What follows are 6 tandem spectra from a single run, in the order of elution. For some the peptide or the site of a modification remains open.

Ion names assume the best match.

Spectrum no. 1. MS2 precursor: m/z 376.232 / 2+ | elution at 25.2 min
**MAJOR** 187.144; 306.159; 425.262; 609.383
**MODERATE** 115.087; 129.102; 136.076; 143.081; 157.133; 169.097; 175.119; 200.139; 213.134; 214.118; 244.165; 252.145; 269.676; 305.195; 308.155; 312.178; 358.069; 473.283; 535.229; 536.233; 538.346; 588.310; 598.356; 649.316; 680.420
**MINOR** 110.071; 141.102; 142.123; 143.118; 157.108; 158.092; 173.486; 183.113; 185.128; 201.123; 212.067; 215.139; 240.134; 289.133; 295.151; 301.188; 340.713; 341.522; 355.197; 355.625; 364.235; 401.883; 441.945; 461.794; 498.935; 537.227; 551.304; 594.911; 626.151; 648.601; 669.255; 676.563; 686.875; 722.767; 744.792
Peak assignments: Imm-H (110.071), a2 (115.087), b2 (143.081), y1-H2O (157.108), y1-NH3 (158.092), y1 (175.119), b3 (214.118), y4 2+ (269.676), y2-NH3 (295.151), y5 2+ (305.195), y2 (312.178), y6 2+ (340.713), internal LIH (364.235), y3 (425.262), y4 (538.346), y5 (609.383), y6 (680.420)
Assignment: AAALIHR (confidence 95%)
Precursor neutral mass: 750.449 Da

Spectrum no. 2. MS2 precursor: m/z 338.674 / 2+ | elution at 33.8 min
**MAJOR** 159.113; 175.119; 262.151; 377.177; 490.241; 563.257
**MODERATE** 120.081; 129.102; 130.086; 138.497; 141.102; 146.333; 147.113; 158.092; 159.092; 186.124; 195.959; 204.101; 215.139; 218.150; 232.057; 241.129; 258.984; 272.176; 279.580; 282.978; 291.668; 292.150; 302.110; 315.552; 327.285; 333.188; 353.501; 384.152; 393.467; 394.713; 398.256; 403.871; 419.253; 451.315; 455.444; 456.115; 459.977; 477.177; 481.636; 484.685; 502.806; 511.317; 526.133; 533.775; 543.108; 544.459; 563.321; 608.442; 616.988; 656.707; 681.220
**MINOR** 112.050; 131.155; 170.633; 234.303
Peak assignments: -
Assignment: unidentified
Precursor neutral mass: 675.333 Da

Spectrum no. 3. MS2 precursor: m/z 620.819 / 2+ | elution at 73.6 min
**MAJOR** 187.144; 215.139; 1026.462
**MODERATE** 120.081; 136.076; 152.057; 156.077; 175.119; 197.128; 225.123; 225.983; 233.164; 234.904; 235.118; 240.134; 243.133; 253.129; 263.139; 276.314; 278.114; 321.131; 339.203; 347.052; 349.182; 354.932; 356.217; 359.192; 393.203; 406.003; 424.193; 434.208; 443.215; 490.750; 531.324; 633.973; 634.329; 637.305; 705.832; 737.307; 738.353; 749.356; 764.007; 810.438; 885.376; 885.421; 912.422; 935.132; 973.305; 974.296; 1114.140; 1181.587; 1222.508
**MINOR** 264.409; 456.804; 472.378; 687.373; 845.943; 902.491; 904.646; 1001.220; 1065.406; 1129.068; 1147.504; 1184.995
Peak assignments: -
Assignment: unknown
Precursor neutral mass: 1239.623 Da
Part of the spectrum fits: TINYDWVSSR, charge 2, m/z 620.80; its peaks: y1 (175.119), b2 (215.139), y3 (349.182), y5 (634.329), y6 (749.356), y7 (912.422), y8 (1026.462)

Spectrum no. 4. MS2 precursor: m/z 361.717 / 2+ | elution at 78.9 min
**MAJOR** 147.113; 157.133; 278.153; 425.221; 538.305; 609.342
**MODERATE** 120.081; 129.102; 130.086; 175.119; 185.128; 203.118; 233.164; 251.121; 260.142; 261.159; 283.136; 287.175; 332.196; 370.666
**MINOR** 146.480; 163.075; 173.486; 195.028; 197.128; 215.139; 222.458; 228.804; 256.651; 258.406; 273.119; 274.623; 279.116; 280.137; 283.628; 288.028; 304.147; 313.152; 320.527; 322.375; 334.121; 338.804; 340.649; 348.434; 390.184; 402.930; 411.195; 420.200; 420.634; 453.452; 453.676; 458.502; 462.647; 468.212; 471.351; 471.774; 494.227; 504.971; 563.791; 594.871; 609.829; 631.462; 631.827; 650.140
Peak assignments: -
Assignment: unknown
Precursor neutral mass: 721.419 Da

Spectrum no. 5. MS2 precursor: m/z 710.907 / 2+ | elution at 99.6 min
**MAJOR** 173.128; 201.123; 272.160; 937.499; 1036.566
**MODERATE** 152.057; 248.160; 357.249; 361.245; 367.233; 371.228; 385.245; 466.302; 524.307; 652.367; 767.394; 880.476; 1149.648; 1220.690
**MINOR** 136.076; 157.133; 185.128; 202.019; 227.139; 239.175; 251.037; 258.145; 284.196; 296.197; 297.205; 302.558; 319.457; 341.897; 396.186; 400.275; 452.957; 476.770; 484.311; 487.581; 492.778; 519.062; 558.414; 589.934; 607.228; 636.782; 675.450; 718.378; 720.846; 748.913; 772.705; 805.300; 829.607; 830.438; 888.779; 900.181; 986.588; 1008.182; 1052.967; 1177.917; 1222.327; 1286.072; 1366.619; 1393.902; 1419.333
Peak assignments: -
Assignment: none found
Precursor neutral mass: 1419.799 Da

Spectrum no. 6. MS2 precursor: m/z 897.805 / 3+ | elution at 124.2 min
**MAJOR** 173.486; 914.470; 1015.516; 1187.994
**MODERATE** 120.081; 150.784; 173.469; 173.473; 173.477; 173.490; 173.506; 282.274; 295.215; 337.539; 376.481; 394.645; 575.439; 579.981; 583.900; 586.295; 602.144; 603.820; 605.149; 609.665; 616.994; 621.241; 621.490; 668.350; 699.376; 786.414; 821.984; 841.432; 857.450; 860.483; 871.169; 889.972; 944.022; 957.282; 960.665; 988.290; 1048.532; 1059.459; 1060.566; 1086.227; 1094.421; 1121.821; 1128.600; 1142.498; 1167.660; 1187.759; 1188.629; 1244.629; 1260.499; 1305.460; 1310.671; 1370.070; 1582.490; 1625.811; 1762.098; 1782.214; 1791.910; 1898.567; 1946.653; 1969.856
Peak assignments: -
Assignment: no confident match
Precursor neutral mass: 2690.393 Da

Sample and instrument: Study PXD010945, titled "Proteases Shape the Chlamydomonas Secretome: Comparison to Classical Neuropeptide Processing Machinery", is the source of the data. Species: Chlamydomonas reinhardtii. Sample conditions: material: soluble secretome of mating gametes; extract: SDS-PAGE gel slice, tryptic digest. enzyme=trypsin. The spectra were recorded on Orbitrap Fusion.